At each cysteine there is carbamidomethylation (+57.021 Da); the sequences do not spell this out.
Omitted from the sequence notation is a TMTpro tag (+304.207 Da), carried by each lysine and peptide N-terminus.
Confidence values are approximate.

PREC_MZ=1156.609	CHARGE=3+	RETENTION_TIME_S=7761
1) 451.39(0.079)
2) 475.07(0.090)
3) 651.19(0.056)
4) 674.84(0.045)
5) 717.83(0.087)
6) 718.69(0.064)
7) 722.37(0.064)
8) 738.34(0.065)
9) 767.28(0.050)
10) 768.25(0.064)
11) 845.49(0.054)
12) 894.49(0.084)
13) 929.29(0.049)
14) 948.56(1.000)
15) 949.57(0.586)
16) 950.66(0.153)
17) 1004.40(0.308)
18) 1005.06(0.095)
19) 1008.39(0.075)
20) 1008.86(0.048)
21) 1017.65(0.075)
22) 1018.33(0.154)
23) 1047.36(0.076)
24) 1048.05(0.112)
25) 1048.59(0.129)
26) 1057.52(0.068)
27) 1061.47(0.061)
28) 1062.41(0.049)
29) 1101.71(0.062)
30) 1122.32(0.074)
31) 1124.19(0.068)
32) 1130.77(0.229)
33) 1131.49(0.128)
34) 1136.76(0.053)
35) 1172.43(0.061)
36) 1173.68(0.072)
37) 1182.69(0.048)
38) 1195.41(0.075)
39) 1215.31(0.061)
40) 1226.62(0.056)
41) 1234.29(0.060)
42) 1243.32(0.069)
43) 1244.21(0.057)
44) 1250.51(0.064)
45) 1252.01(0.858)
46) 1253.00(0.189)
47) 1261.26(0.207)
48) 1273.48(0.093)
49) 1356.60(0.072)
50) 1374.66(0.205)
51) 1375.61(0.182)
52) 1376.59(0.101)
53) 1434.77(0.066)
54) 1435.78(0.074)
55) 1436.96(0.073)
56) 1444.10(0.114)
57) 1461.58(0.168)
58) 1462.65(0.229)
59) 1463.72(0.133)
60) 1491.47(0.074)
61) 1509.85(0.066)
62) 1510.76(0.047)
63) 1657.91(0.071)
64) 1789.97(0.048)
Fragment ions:
m/z 451.39: y1 +K
m/z 738.34: y4 +SSL
m/z 948.56: y6 +PL
m/z 475.07: y6(2+)
m/z 1061.47: y7 +L
m/z 1434.77: y11
m/z 717.83: y11(2+)
m/z 1004.40: y16(2+)
m/z 1048.05: y17(2+) +S
m/z 1057.52: b6
m/z 1172.43: b7 +D
m/z 1273.48: b8 +T
m/z 1374.66: b9 +T
m/z 1461.58: b10 +S
m/z 1017.65: b15(2+)
m/z 1252.01: b20-H2O(2+)
m/z 894.49: b5 or b13(2+)
m/z 1444.10: b24-H2O(2+) or b24-NH3(2+)
m/z 949.57: y6 isotope
m/z 1062.41: y7 isotope
m/z 1375.61: b9 isotope
Shortlist: {"FVVEDYDTTSPNDFVGQSTLPLSSLK": "firm, 99%"}
Share of listed intensity explained: 54%
Cleavages seen: 10 of 25
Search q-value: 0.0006
Observed mass: 3466.805 Da
Order not fixed by the main ion series: F1-Y6, P11-V15, G16-T19, P21-L22, S23-L25

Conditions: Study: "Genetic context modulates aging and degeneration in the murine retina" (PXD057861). Species sampled: Mus musculus. Protein cleavage by trypsin. Setup: Orbitrap Eclipse, CID. Fragment tolerance: 0.5 m/z.